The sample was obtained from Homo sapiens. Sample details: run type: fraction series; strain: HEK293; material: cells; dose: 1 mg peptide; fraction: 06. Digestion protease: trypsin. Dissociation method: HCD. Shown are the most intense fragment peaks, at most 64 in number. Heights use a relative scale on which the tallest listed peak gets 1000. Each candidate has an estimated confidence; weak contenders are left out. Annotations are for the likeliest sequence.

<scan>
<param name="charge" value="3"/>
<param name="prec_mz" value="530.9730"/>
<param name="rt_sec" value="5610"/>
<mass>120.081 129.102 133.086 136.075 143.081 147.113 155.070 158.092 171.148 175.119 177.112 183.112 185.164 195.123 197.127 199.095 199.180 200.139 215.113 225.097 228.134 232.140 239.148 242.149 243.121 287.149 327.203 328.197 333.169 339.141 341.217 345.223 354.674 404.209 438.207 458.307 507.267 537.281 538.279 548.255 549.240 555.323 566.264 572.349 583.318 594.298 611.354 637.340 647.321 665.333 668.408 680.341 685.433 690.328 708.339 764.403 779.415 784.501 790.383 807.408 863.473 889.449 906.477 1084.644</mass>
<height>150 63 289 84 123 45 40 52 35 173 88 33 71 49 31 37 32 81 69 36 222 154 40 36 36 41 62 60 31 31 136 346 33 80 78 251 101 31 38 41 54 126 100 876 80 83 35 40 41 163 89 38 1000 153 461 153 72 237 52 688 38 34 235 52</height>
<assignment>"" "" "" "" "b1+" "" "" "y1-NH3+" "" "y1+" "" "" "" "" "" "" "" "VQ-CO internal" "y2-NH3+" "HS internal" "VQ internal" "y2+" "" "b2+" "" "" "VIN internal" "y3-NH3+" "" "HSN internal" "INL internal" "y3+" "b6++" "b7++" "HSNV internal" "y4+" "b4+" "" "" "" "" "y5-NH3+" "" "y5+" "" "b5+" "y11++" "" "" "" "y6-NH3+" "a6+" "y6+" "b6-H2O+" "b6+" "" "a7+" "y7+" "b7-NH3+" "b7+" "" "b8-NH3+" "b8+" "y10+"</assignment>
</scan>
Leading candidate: [Carbamyl]-VVQHSNVVINLIGR (99%)
Share of listed intensity explained: 76% | Backbone bonds with an ion: 13 of 13 | Protein: NADH dehydrogenase [ubiquinone] 1 alpha subcomplex subunit 9, mitochondrial (NDUFA9, Q16795) | Location: 119-132 | Organism: Homo sapiens | Measured neutral mass: 1589.897 Da | Order not shown by the fragments: none